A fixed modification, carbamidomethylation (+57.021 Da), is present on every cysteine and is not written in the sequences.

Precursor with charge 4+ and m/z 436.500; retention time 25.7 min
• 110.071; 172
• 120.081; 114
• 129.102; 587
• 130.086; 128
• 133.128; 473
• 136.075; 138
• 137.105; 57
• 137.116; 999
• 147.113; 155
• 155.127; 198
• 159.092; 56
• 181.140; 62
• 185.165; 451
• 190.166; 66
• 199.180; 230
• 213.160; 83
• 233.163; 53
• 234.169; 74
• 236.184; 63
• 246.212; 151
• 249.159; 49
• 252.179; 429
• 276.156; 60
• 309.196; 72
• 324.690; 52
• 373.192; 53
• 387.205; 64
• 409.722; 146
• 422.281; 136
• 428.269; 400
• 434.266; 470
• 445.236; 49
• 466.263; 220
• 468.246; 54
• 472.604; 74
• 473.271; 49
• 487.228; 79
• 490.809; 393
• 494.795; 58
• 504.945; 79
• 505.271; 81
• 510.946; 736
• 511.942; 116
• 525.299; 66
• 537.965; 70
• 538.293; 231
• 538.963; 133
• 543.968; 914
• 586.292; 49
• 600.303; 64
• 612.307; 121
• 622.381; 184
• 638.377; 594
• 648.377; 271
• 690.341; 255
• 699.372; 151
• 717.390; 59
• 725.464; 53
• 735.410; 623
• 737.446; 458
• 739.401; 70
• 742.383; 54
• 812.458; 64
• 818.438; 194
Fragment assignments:
y1	147.11
y2	276.16
y5	690.34
y6	818.44
y6²⁺	409.72
y7²⁺	466.26
y11³⁺	472.60
y12³⁺	510.95
y13³⁺	543.97
b2	213.16
b6	699.37
b7	812.46
y1-H2O	129.10
y1-NH3	130.09
a2	185.17
DRNT internal	487.23
Putative IDs:
1. LVDRNTLLKEREEK (confidence 99%)
Mods: none
Molecular formula: C74H131N23O25
Explained intensity: 33%
Backbone bonds with an ion: 9 of 13
Source protein: Cysteine--tRNA ligase, cytoplasmic (CARS1, P49589)
Position in protein: 641-654
Residues whose order the peaks leave open: R4-T6, E10-E12

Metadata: organism=Homo sapiens. The sample: extract: whole proteome; method: triplex SILAC (light/medium/heavy), basic reversed-phase fractionation, Q Exactive; silac mix: light DMSO, medium lenalidomide 1 uM, heavy lenalidomide 10 uM; fraction: 03. Proteolysis: trypsin. Fragmentation: HCD.